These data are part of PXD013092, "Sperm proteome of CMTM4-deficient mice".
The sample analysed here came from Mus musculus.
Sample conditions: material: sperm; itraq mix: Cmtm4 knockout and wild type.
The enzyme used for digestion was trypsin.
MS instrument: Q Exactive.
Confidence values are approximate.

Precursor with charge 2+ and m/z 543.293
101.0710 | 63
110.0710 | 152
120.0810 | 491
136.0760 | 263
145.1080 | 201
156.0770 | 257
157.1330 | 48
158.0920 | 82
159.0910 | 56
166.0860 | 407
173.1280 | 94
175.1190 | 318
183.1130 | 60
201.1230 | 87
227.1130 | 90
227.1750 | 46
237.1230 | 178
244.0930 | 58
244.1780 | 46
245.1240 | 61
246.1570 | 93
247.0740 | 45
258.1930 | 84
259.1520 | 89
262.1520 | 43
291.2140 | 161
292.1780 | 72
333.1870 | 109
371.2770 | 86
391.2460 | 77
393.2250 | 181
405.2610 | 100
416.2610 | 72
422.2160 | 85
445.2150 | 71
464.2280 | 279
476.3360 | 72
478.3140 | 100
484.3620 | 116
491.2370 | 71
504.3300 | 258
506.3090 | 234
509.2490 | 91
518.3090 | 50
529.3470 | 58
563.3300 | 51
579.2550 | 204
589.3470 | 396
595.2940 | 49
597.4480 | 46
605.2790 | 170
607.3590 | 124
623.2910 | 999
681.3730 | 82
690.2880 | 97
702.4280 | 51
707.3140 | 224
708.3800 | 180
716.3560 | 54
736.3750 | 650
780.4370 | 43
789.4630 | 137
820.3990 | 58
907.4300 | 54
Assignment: (itraq4)-NYSNLLAF 99%
Modifications: an iTRAQ 4-plex tag on the N-terminus
Formula: C48[13C]3H76N11[15N]O14
Monoisotopic mass: 1084.5675 Da
Matched intensity: 42%
Cleavages seen: 7 of 7
Organism: Mus musculus
Termini: one end was not made by the enzyme
Stretches of unproven order: none
Interpreted peaks:
166.0860 y1+
237.1230 y2+
259.1520 b1+
422.2160 b2+
509.2490 b3+
623.2910 b4+
736.3750 b5+
491.2370 b3-H2O+
605.2790 b4-H2O+
595.2940 a4+
708.3800 a5+
120.0810 F immonium
136.0760 Y immonium
145.1080 tag ion